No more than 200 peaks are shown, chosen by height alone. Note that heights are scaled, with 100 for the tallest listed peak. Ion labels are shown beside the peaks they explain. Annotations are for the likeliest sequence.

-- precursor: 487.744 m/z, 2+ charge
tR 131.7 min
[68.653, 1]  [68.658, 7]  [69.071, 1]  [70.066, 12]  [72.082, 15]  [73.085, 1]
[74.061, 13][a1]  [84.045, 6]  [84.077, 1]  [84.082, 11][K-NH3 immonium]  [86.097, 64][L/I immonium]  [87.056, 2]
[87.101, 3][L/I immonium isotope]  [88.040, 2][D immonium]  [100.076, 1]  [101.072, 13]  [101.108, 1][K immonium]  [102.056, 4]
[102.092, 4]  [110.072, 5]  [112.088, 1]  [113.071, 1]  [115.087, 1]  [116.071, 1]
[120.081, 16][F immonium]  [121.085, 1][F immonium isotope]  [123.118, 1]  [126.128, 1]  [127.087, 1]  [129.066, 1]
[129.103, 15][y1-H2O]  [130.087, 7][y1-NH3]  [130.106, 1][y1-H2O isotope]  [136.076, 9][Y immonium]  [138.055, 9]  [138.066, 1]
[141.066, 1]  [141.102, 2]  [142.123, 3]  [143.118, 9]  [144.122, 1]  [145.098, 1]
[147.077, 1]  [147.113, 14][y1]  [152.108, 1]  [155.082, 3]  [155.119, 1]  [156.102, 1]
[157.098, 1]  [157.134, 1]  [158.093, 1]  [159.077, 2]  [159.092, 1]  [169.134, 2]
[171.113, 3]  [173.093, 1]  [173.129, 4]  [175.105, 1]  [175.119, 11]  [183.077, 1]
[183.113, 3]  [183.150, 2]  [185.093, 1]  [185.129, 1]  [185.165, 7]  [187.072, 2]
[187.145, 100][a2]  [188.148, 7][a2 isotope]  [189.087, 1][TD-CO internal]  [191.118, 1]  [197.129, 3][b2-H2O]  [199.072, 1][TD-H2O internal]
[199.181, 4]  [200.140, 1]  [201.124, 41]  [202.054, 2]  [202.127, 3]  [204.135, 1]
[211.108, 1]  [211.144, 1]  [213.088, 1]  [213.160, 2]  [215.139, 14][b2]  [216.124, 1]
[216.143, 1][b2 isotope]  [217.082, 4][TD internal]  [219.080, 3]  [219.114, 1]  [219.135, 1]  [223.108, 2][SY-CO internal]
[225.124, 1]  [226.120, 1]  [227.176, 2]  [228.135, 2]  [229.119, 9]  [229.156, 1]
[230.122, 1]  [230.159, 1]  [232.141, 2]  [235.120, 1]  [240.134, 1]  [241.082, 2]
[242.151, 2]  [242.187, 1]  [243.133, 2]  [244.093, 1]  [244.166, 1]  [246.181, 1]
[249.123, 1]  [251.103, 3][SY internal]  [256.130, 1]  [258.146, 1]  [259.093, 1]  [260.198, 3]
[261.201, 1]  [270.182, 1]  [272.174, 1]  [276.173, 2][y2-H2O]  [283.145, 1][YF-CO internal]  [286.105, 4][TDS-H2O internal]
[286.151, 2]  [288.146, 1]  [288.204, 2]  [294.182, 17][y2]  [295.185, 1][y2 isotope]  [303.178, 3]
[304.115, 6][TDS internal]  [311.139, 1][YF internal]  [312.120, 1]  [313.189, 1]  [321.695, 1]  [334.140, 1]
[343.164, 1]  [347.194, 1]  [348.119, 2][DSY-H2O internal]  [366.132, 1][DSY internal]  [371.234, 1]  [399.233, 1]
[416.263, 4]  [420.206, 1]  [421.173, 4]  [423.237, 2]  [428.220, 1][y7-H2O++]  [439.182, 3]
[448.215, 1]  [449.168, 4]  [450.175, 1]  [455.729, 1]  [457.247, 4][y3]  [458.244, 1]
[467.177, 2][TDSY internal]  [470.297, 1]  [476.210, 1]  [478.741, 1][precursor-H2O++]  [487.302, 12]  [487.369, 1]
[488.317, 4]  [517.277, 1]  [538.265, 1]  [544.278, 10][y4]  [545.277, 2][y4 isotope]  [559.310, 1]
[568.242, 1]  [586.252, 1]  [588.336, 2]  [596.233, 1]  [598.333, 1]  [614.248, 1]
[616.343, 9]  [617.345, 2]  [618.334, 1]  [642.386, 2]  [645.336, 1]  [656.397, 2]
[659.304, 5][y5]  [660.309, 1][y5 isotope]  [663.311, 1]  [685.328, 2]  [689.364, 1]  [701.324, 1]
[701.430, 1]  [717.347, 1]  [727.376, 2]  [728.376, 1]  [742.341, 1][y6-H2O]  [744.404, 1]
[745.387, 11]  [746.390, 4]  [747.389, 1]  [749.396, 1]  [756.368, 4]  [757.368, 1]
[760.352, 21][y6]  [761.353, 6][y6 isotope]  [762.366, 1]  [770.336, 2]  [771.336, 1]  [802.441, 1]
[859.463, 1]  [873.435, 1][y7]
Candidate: TLTDSYFK, very strong, 99%
Theoretical neutral mass: 973.4757 Da
Backbone bonds with an ion: 7 of 7
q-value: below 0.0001

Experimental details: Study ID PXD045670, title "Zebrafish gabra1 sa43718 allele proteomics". The sample was obtained from Danio rerio. Conditions of this sample: material: whole brain homogenate. The sample was digested using trypsin. Tandem mass spectra were obtained on Q Exactive.